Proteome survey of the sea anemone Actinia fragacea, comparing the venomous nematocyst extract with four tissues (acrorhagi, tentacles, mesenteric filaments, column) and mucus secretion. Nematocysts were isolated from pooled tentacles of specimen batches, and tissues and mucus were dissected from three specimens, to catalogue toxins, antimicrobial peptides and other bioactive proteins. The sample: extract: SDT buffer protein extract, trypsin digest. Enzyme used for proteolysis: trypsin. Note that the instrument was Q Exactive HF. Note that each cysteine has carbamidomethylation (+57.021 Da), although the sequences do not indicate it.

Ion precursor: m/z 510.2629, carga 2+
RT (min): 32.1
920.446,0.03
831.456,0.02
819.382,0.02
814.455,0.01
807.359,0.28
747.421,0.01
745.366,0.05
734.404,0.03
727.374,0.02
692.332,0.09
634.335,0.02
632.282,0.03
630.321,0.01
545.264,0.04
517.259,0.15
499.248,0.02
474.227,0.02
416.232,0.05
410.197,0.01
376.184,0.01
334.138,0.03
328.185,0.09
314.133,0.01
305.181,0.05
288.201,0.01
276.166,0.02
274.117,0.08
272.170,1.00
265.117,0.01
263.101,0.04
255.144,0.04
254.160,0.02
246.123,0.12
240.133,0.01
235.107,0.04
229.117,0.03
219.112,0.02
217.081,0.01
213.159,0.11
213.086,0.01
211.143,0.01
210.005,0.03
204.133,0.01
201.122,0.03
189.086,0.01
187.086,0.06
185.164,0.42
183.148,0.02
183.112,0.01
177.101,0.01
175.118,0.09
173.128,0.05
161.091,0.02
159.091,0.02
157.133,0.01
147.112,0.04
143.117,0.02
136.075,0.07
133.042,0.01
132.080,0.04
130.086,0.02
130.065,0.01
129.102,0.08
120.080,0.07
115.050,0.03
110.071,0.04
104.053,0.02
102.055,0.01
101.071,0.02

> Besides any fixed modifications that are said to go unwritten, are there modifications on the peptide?
The answer is no.

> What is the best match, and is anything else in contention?
  VIDFASDPR (confidence 99%)

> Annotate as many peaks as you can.
175.118 -> y1 +R, 272.170 -> y2 +P, 474.227 -> y4 +SD, 545.264 -> y5 +A, 692.332 -> y6 +F, 807.359 -> y7 +D, 920.446 -> y8 +I, 213.159 -> b2 +VI, 328.185 -> b3 +D, 254.160 -> y2-H2O, 255.144 -> y2-NH3, 185.164 -> a2, 201.122 -> int. ID-CO, 213.086 -> int. DP, 219.112 -> int. FA, 229.117 -> int. ID, 235.107 -> int. DF-CO, 263.101 -> int. DF, 334.138 -> int. DFA, 376.184 -> int. IDF, 120.080 -> immonium F

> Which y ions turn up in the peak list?
y1, y2, y4, y5, y6, y7 and y8.

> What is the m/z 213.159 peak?
Peak m/z 213.159 -> b2: the first 2 residues (VI), charge 1+.

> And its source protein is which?
Fasciclin-2-like isoform X1 (LOC116302270, A0A6P8ILU3, Actinia tenebrosa), residues 162 to 170.

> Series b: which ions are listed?
b2 and b3.